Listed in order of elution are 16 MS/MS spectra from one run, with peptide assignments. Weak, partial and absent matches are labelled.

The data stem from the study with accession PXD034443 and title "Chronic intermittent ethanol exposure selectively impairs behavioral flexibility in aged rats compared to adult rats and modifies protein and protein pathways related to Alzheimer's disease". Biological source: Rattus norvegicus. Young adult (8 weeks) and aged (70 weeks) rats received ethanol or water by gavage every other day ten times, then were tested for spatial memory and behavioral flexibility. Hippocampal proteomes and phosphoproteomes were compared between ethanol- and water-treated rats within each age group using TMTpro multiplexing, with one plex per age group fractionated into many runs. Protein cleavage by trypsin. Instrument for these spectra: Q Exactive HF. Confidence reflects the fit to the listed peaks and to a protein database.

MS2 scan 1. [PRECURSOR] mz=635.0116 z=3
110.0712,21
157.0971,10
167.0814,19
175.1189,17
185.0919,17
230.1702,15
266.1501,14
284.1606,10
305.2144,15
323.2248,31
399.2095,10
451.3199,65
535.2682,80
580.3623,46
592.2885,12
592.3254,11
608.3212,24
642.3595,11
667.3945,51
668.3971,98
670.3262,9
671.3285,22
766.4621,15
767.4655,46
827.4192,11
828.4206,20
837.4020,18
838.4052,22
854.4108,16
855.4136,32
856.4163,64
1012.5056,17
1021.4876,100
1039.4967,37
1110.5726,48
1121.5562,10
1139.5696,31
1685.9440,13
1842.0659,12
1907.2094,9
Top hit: AGGGRPSSPSPSVVSEK[TMTpro]
Probability correct: 90%
Alternative assignments: none in contention
Modifications: a TMTpro tag on K17
Precursor mass error: -0.1 ppm
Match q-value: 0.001
Species: Rattus norvegicus
Measured neutral mass: 1902.013 Da
Residues the ladder does not order: A1-G2, G3-R5, P6-S8, P9-S10, P11-V13
Peak identities: {"266.1501": "int PSV-H2O", "284.1606": "int PSV", "305.2144": "whole tag", "399.2095": "b5", "451.3199": "y1", "580.3623": "y2", "592.3254": "y15^3+", "667.3945": "y3", "670.3262": "b8", "766.4621": "y4", "854.4108": "b10"}

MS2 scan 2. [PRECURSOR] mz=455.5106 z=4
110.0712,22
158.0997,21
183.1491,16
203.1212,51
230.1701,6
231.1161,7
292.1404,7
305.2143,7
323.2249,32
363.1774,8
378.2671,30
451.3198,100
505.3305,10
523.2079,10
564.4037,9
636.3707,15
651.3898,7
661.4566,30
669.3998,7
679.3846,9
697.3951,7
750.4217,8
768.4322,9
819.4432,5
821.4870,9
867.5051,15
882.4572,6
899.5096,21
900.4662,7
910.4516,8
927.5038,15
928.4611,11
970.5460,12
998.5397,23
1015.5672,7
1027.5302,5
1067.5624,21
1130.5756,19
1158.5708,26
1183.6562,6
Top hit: [TMTpro]-MVTPGHAC[Carbamidomethyl]PIK[TMTpro]
Probability correct: 99%
Alternative assignments: none in contention
Modifications: a TMTpro tag on the N-terminus, carbamidomethylation on C8 and a TMTpro tag on K11
Precursor mass error: -0.5 ppm
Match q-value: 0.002
Species: Rattus norvegicus
Measured neutral mass: 1818.013 Da
Residues the ladder does not order: M1-T3, P4-H6
Peak identities: {"110.0712": "immonium H", "292.1404": "int PGH", "305.2143": "whole tag", "363.1774": "int PGHA", "451.3198": "y1", "523.2079": "int PGHAC[Carbamidomethyl]", "564.4037": "y2", "636.3707": "b3", "661.4566": "y3", "821.4870": "y4", "899.5096": "a6", "927.5038": "b6", "970.5460": "a7", "998.5397": "b7", "1130.5756": "a8", "1158.5708": "b8", "1183.6562": "y8"}

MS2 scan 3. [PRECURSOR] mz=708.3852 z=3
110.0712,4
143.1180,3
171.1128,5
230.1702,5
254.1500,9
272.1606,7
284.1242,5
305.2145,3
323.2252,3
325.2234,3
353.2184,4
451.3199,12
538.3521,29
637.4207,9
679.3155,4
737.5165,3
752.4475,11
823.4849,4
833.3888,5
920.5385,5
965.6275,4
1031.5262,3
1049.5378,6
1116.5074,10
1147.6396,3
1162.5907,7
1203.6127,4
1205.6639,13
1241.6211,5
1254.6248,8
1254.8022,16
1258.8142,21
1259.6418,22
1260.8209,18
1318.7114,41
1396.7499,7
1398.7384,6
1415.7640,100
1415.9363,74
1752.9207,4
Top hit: VATVPQHATSGPGPADVSK[TMTpro]
Probability correct: 99%
Alternative assignments: none in contention
Modifications: a TMTpro tag on K19
Precursor mass error: -0.3 ppm
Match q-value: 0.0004
Measured neutral mass: 2122.134 Da
Residues the ladder does not order: V1-A2, P5-G11, P12-G13
Peak identities: {"110.0712": "immonium H", "143.1180": "a2", "171.1128": "b2", "254.1500": "b3-H2O", "272.1606": "b3", "284.1242": "int PAD", "305.2145": "whole tag", "353.2184": "b4-H2O", "451.3199": "y1", "538.3521": "y2", "637.4207": "y3", "752.4475": "y4", "823.4849": "y5", "920.5385": "y6", "1031.5262": "b11-H2O", "1049.5378": "b11", "1203.6127": "b13", "1752.9207": "y15"}

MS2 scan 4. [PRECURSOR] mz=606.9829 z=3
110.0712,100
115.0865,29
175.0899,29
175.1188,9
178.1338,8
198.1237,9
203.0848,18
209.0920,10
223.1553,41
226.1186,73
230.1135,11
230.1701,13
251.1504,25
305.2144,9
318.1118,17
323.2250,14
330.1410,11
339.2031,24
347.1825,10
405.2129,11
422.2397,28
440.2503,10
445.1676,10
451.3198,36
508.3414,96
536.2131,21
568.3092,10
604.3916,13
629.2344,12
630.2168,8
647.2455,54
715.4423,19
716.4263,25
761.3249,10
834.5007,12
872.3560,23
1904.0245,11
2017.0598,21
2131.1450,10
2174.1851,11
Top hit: MADSGGQPQLTQPGK[TMTpro]
Probability correct: 99%
Alternative assignments: none in contention
Modifications: a TMTpro tag on K15
Precursor mass error: +0.1 ppm
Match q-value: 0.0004
Species: Rattus norvegicus
Measured neutral mass: 1817.927 Da
Residues the ladder does not order: M1-A2, S4-Q7, P8-Q9, T11-P13
Peak identities: {"175.0899": "a2", "203.0848": "b2", "305.2144": "whole tag", "318.1118": "b3", "330.1410": "int SGGQ", "339.2031": "int PQL", "440.2503": "int PQLT", "451.3198": "y1", "508.3414": "y2", "568.3092": "int PQLTQ", "629.2344": "b7-H2O", "630.2168": "b7-NH3", "647.2455": "b7", "715.4423": "y4-H2O", "716.4263": "y4-NH3", "834.5007": "y5", "872.3560": "b9"}

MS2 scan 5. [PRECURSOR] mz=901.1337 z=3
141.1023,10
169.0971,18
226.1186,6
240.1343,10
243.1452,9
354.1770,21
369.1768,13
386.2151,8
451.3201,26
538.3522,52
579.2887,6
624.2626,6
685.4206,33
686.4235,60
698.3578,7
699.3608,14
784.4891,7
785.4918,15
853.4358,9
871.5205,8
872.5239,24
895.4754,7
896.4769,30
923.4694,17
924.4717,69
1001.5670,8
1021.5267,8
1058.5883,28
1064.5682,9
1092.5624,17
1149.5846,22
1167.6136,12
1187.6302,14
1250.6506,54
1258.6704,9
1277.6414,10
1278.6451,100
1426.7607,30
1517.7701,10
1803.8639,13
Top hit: TGARPGGTPGAPAGQPAAEGESVFSK[TMTpro]
Probability correct: 90%
Alternative assignments: none in contention
Modifications: a TMTpro tag on K26
Precursor mass error: +0.0 ppm
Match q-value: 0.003
Species: Rattus norvegicus
Measured neutral mass: 2700.379 Da
Residues the ladder does not order: T1-R4, P5-T8, P9-A11, P12-E21
Peak identities: {"226.1186": "int PGA", "240.1343": "int APA", "354.1770": "int PAGQ", "369.1768": "int PAAE", "386.2151": "b4", "451.3201": "y1", "538.3522": "y2", "685.4206": "y3", "698.3578": "b8", "784.4891": "y4", "871.5205": "y5", "895.4754": "a11", "923.4694": "b11", "1149.5846": "y22-H2O^2+"}

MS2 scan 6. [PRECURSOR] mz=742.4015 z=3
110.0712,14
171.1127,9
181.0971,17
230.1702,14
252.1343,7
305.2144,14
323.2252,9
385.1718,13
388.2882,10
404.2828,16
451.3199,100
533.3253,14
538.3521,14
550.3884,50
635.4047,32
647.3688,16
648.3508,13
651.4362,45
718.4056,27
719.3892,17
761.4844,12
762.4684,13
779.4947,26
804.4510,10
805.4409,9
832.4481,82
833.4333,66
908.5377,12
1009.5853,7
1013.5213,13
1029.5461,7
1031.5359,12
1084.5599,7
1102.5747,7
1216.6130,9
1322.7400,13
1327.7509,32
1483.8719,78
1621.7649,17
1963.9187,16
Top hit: [TMTpro]-VENAN[Deamidated]PTANTEQTVK[TMTpro]
Probability correct: 60%
Alternative assignments: [TMTpro]-VEN[Deamidated]ANPTANTEQTVK[TMTpro] (35%)
Measured neutral mass: 2224.183 Da
Peak identities for the leading candidate: {"305.2144": "whole tag", "385.1718": "int AN[Deamidated]PT", "404.2828": "b1", "451.3199": "y1", "533.3253": "b2", "550.3884": "y2", "647.3688": "b3", "651.4362": "y3", "718.4056": "b4", "761.4844": "y4-H2O", "762.4684": "y4-NH3", "779.4947": "y4", "805.4409": "a5", "833.4333": "b5", "908.5377": "y5", "1009.5853": "y6", "1013.5213": "b7-H2O", "1031.5359": "b7", "1084.5599": "b8-H2O", "1102.5747": "b8", "1216.6130": "b9"}

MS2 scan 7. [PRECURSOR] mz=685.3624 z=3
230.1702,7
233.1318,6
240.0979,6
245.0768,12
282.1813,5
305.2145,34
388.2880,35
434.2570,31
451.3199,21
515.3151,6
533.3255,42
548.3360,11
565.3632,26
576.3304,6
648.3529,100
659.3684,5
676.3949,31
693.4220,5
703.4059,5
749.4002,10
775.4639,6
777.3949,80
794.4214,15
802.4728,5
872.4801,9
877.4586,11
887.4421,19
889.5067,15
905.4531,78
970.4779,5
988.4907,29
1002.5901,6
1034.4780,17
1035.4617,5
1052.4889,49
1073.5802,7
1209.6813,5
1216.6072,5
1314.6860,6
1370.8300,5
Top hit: [TMTpro]-EVDEQM[Oxidation]LNVQ[Ammonia-loss]NK[TMTpro]
Probability correct: 65%
Alternative assignments: [TMTpro]-EVDEQM[Oxidation]LN[Ammonia-loss]VQNK[TMTpro] (10%)
Measured neutral mass: 2053.065 Da
Peak identities for the leading candidate: {"245.0768": "int DE", "305.2145": "whole tag", "434.2570": "b1", "451.3199": "y1", "515.3151": "b2-H2O", "533.3255": "b2", "548.3360": "y2-NH3", "565.3632": "y2", "648.3529": "b3", "659.3684": "y3-NH3", "676.3949": "y3", "749.4002": "a4", "775.4639": "y4", "777.3949": "b4", "872.4801": "y5-NH3", "877.4586": "a5", "887.4421": "b5-H2O", "889.5067": "y5", "905.4531": "b5", "988.4907": "b6-CH4SO", "1002.5901": "y6", "1034.4780": "b6-H2O", "1035.4617": "b6-NH3", "1052.4889": "b6", "1314.6860": "b9-CH4SO"}

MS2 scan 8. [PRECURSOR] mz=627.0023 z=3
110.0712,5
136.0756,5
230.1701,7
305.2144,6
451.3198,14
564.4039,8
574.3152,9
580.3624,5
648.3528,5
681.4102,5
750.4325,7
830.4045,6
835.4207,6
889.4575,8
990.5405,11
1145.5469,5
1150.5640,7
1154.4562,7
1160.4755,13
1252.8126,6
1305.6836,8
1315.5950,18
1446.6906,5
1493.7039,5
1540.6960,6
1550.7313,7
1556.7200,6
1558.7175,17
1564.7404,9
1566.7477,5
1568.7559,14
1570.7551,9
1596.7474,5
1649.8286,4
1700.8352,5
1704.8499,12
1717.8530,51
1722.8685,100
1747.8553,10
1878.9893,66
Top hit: unassigned
Measured neutral mass: 1877.985 Da

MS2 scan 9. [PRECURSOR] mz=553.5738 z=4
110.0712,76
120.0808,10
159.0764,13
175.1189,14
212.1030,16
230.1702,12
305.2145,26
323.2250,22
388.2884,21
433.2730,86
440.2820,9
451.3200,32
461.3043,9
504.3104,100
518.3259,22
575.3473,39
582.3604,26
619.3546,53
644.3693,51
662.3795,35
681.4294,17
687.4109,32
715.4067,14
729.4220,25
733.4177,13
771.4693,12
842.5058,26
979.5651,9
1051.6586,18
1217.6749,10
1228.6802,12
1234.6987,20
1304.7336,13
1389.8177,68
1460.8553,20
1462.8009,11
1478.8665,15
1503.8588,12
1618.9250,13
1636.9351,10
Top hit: [TMTpro]-QAASAAST[Dehydrated]SVK[TMTpro]PIFSR
Probability correct: 35%
Alternative assignments: [TMTpro]-QAASAAS[Dehydrated]TSVK[TMTpro]PIFSR (25%); [TMTpro]-QAASAASTS[Dehydrated]VK[TMTpro]PIFSR (25%)
Species: Rattus norvegicus
Measured neutral mass: 2210.266 Da
Peak identities for the leading candidate: {"120.0808": "immonium F", "159.0764": "int AS", "175.1189": "y1", "305.2145": "whole tag", "433.2730": "b1", "504.3104": "b2", "575.3473": "b3", "619.3546": "y5", "644.3693": "b4-H2O", "662.3795": "b4", "715.4067": "b5-H2O", "733.4177": "b5", "1051.6586": "y6", "1389.8177": "y10-H2O", "1460.8553": "y11-H2O", "1478.8665": "y11", "1618.9250": "y13-H2O", "1636.9351": "y13"}

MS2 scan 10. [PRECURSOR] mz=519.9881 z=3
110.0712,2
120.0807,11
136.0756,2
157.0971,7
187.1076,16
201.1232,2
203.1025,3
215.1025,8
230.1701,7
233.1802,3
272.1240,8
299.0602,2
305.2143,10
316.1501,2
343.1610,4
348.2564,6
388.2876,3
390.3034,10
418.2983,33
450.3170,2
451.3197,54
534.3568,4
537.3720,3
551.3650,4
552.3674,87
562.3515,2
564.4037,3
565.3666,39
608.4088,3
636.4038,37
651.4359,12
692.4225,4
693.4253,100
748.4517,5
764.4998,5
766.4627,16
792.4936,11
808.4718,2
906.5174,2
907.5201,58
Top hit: [TMTpro]-IFAGVDVTK[TMTpro]
Probability correct: 99%
Alternative assignments: none in contention
Modifications: a TMTpro tag on the N-terminus and a TMTpro tag on K9
Precursor mass error: +0.1 ppm
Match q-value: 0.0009
Species: Rattus norvegicus
Measured neutral mass: 1556.942 Da
Residues the ladder does not order: none
Peak identities: {"120.0807": "immonium F", "157.0971": "int GV", "187.1076": "int VD-CO", "201.1232": "int VT", "215.1025": "int VD", "272.1240": "int GVD", "305.2143": "whole tag", "316.1501": "int DVT", "343.1610": "int AGVD", "390.3034": "a1", "418.2983": "b1", "451.3197": "y1", "534.3568": "y2-H2O", "537.3720": "a2", "552.3674": "y2", "565.3666": "b2", "608.4088": "a3", "636.4038": "b3", "651.4359": "y3", "693.4253": "b4", "748.4517": "y4-H2O", "764.4998": "a5", "766.4627": "y4", "792.4936": "b5", "907.5201": "b6"}

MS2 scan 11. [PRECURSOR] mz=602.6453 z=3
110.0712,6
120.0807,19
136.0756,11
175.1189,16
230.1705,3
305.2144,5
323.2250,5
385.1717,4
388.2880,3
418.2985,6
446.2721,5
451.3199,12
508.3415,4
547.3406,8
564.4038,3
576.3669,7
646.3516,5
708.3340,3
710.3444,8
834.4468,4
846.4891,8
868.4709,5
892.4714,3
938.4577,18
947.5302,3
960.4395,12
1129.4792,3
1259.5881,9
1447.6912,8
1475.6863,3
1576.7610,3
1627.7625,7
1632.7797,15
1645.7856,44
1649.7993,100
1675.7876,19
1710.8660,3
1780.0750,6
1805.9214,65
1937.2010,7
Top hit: [TMTpro]-LELADYEAESLAR, carrying a sodium ion in place of a proton (+21.982 Da) at an undetermined site
Probability correct: 90%
Alternative assignments: none in contention
Species: Rattus norvegicus
Measured neutral mass: 1804.914 Da
Peak identities: {"136.0756": "immonium Y", "175.1189": "y1", "305.2144": "whole tag", "418.2985": "b1", "446.2721": "y4", "547.3406": "b2", "646.3516": "y6", "868.4709": "b5", "938.4577": "y8", "1129.4792": "y10-NH3", "1259.5881": "y11", "1447.6912": "b10", "1805.9214": "precursor"}

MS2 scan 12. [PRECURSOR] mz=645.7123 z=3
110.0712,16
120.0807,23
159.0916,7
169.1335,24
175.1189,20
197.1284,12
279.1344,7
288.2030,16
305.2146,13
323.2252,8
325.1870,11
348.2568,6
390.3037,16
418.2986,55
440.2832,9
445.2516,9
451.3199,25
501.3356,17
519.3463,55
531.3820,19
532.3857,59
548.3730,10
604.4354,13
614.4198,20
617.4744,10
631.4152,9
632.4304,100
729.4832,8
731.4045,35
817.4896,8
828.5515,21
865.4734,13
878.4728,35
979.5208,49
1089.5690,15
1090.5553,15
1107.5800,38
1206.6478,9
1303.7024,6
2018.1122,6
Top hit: [TMTpro]-ITIPVQTFSN[Deamidated]LQIR
Probability correct: 70%
Alternative assignments: [TMTpro]-ITIPVQTFSNLQ[Deamidated]IR (30%)
Species: Rattus norvegicus
Measured neutral mass: 1934.115 Da
Peak identities for the leading candidate: {"120.0807": "immonium F", "169.1335": "int PV-CO", "175.1189": "y1", "197.1284": "int PV", "288.2030": "y2", "305.2146": "whole tag", "325.1870": "int PVQ", "390.3037": "a1", "418.2986": "b1", "501.3356": "b2-H2O", "519.3463": "b2", "604.4354": "a3", "614.4198": "b3-H2O", "632.4304": "b3", "729.4832": "b4", "731.4045": "y6", "828.5515": "b5", "878.4728": "y7", "979.5208": "y8", "1089.5690": "y9-H2O", "1090.5553": "y9-NH3", "1107.5800": "y9", "1206.6478": "y10", "1303.7024": "y11"}

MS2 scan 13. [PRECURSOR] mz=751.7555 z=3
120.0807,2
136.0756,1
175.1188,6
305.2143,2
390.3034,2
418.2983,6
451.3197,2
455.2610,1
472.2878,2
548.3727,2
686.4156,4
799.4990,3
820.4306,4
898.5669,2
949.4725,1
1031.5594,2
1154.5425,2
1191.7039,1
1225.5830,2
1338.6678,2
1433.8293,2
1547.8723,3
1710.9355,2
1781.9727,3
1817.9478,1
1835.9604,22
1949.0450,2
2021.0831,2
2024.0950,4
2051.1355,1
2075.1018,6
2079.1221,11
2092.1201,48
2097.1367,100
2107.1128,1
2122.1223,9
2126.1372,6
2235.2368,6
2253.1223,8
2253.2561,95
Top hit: no confident match
Measured neutral mass: 2252.245 Da

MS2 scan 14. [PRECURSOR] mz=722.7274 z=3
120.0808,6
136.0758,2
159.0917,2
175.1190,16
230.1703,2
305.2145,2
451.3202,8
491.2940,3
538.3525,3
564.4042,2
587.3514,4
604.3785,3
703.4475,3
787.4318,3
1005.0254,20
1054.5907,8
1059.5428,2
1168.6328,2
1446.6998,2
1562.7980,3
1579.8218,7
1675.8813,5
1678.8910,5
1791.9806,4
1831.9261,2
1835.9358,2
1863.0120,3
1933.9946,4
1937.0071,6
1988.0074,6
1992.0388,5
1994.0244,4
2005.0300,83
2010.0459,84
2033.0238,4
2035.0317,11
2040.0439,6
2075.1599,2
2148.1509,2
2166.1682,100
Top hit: none found
Measured neutral mass: 2165.160 Da

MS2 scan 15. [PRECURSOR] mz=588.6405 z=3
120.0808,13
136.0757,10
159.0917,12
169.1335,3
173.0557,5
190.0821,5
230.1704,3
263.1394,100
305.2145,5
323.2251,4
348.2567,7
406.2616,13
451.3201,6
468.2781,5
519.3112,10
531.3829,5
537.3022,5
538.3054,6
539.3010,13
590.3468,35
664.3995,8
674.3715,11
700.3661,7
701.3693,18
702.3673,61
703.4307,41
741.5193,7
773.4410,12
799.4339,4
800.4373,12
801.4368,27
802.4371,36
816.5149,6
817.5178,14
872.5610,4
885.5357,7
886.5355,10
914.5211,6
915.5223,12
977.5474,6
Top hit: [TMTpro]-VDAILC[Carbamidomethyl]VAGGWAGGN
Probability correct: 85%
Alternative assignments: none in contention
Modifications: a TMTpro tag on the N-terminus and carbamidomethylation on C6
Precursor mass error: -0.0 ppm
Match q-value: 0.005
Species: Rattus norvegicus
Measured neutral mass: 1762.900 Da
Residues the ladder does not order: V1-D2, C6-G13, G14-N15
Peak identities: {"159.0917": "immonium W", "173.0557": "y2-NH3", "190.0821": "y2", "305.2145": "whole tag", "519.3112": "b2", "590.3468": "b3", "703.4307": "b4", "816.5149": "b5"}

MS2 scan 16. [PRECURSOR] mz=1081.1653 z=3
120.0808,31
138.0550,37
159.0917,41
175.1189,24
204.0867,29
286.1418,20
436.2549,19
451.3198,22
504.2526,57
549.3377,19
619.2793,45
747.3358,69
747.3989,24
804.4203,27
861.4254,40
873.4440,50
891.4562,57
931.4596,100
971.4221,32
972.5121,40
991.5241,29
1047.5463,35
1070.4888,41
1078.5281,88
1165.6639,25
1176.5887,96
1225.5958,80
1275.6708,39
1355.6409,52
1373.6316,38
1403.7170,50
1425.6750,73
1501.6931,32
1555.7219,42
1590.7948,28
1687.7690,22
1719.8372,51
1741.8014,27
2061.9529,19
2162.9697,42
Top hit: [TMTpro]-MLS[Phospho]EGSVGEVQWEAEFFALQDSNQR
Probability correct: 95%
Alternative assignments: none in contention
Modifications: a TMTpro tag on the N-terminus and phosphorylation on S3
Precursor mass error: -0.6 ppm
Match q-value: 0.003
Species: Rattus norvegicus
Measured neutral mass: 3240.474 Da
Residues the ladder does not order: S3-V10, A14-E15, A18-L19, S22-Q24
Peak identities: {"120.0808": "immonium F", "159.0917": "immonium W", "175.1189": "y1", "286.1418": "int VGE", "436.2549": "b1", "504.2526": "y4", "549.3377": "b2", "619.2793": "y5", "747.3358": "y6", "747.3989": "b4-H3PO4", "804.4203": "b5-H3PO4", "891.4562": "b6-H3PO4", "931.4596": "y8", "971.4221": "b6-H2O", "1047.5463": "b8-H3PO4", "1070.4888": "b7-H2O", "1078.5281": "y9", "1176.5887": "b9-H3PO4", "1225.5958": "y10", "1373.6316": "b10", "1403.7170": "b11-H3PO4", "1425.6750": "y12", "1501.6931": "b11", "1687.7690": "b12"}